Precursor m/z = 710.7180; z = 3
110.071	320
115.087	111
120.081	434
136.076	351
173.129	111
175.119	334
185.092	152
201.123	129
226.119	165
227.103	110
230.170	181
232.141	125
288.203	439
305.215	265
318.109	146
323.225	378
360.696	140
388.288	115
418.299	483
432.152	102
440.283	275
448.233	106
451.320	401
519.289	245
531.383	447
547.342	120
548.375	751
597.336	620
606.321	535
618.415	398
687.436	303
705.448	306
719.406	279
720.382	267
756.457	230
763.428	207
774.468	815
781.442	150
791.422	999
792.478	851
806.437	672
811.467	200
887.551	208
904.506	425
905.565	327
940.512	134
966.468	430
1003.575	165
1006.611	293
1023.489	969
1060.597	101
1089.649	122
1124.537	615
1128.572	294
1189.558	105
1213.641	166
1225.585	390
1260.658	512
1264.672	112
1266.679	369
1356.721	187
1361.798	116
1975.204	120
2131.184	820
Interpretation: [TMTpro]-LLSSSLTTGC[Carbamidomethyl]SLSSSLGR
Probability correct: 99%
Modifications: a TMTpro tag on the N-terminus and carbamidomethylation on C10 | Monoisotopic mass: 2129.1323 Da | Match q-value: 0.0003 | Protein: N-alpha-acetyltransferase 30 (Naa30, D3ZWS6) | Protein's organism: Rattus norvegicus | Measured neutral mass: 2129.132 Da | Order not fixed by the main ion series: S14-L16
Peak identities: LS-CO internal at 173.129; y1 at 175.119; LS internal at 201.123; y2 at 232.141; whole tag at 305.215; b1 at 418.299; y5 at 519.289; b2 at 531.383; y6 at 606.321; b3 at 618.415; b4-H2O at 687.436; b4 at 705.448; y7 at 719.406; b5-H2O at 774.468; b5 at 792.478; y8 at 806.437; b6-H2O at 887.551; b6 at 905.565; y9 at 966.468; b7 at 1006.611; y10 at 1023.489; b8-H2O at 1089.649; y11 at 1124.537; y12 at 1225.585

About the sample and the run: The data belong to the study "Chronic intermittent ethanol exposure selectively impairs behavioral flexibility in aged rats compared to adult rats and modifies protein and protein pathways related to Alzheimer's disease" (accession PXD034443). Sample species: Rattus norvegicus. Conditions of this sample: material: hippocampus; time: young adult (8 weeks old at start); tmt mix: ethanol gavage and water gavage rats; fraction: 18. Cleaved with trypsin. Source instrument: Q Exactive HF.